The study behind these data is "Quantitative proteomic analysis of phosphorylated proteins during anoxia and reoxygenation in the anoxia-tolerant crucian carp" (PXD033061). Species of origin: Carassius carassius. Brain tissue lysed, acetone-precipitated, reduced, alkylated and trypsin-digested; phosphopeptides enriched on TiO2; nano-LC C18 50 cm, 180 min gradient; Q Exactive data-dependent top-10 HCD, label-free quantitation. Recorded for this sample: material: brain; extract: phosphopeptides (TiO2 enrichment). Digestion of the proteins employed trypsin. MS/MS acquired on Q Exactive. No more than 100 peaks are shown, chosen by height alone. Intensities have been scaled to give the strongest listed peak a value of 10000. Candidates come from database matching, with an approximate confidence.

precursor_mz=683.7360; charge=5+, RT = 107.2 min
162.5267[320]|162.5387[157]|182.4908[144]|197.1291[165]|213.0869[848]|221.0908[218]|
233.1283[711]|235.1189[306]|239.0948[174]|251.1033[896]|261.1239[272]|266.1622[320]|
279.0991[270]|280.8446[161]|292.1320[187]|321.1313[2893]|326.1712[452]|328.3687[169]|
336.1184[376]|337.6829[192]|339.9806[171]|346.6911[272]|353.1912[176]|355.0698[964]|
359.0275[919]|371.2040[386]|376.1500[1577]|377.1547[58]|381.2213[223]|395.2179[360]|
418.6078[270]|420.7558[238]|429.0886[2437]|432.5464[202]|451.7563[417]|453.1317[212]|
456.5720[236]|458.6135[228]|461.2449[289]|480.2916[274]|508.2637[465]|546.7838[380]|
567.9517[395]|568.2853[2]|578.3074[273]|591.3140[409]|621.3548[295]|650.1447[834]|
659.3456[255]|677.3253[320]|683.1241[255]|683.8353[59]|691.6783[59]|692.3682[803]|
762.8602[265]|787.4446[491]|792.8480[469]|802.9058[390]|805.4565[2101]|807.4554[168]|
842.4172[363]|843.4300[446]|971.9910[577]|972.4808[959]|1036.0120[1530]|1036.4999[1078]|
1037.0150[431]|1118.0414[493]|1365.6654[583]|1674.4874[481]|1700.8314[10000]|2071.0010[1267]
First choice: KHTLPDLPYDYGALEPHIC[Carbamidomethyl]AEIMQ[Deamidated]LHHSK, probability 0.15; else KHTLPDLPYDYGALEPHIC[Carbamidomethyl]AEIMQLHHSK via the M+1 peak, probability 0.10
A deamidated peptide is hard to tell from a heavier isotope of the unmodified one.
Marked peaks, assuming the first: 266.1622 [b2]; 292.1320 [int(YGA)]; 326.1712 [int(LPD)]; 336.1184 [int(DYG)]; 337.6829 [b6-H2O++]; 346.6911 [b6++]; 353.1912 [y3-H2O]; 371.2040 [y3]; 376.1500 [int(PYD)]; 377.1547 [int(PYD) isotope]; 451.7563 [b8++]; 480.2916 [b4]; 508.2637 [y4]; 567.9517 [y14+++]; 568.2853 [y14+++ isotope]; 621.3548 [y5]; 692.3682 [b6]; 787.4446 [b7-H2O]; 805.4565 [b7]; 842.4172 [y14-H2O++]; 972.4808 [y16++]; 1036.4999 [y18++]; 1118.0414 [y19++]